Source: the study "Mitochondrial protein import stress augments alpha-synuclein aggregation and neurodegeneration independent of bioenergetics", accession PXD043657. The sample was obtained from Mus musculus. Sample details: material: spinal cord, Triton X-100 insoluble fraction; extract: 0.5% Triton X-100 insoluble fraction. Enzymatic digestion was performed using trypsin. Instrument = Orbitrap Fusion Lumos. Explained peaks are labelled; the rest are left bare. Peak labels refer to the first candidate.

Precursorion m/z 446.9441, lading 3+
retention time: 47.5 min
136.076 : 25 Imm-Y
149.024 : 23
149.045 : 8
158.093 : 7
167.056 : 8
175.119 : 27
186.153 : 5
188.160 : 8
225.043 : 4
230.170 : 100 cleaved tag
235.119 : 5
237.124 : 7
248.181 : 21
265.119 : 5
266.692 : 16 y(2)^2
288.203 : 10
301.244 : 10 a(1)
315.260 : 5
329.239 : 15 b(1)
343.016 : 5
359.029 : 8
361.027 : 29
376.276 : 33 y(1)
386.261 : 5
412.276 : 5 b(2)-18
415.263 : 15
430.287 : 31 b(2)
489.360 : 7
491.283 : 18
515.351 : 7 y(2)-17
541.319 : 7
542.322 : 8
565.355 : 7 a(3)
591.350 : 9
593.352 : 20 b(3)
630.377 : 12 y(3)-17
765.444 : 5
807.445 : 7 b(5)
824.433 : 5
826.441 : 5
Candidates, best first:
1. (+229.16)-VTYVDRK(+229.16), 98%
Modifications: a TMT 6/10/11-plex tag on the N-terminus and a TMT 6/10/11-plex tag on K7
Molecular formula: C55[13C]8H105N13[15N]2O16
Precursor error: +2.4 ppm
Intensity explained: 52%
Backbone bonds with an ion: 5 of 6
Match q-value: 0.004
From protein: Synemin (Synm, Q70IV5)